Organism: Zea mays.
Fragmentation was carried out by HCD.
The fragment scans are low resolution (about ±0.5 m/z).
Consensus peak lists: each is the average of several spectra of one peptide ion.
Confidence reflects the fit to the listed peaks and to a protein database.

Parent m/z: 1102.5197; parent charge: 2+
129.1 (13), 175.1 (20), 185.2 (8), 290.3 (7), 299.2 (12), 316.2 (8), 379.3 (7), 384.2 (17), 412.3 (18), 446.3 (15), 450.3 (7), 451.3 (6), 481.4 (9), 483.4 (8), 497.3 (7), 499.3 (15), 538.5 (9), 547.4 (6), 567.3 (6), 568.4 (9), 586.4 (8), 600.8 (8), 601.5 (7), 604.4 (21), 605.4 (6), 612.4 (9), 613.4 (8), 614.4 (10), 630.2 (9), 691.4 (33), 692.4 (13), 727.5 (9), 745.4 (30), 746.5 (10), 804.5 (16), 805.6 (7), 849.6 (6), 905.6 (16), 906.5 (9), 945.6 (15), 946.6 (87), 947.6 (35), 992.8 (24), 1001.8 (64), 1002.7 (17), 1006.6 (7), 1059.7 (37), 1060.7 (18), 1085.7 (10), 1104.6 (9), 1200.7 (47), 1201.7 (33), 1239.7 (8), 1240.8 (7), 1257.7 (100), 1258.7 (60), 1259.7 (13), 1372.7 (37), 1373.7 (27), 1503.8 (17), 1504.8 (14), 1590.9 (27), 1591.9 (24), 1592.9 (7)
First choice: AMPSGGLSMDGPPTTLSGTGVDR (0.99)
Formula: C90H150N26O34S2
Backbone bonds with an ion: 14 of 22
Fragment assignments:
175.1 y1 or a2
185.2 b2-H2O
290.3 y2
446.3 y4
483.4 b6-H2O
547.4 y5
600.8 y12++
604.4 y6
605.4 y6 isotope
614.4 b7
691.4 y7
692.4 y7 isotope
804.5 y8
805.6 y8 isotope
905.6 y9
906.5 y9 isotope
992.8 y21-H2O++
1001.8 y21++
1006.6 y10
1085.7 y11-H2O
1200.7 y12
1201.7 y12 isotope
1239.7 y13-H2O
1257.7 y13
1258.7 y13 isotope
1372.7 y14
1373.7 y14 isotope
1503.8 y15
1504.8 y15 isotope
1590.9 y16
1591.9 y16 isotope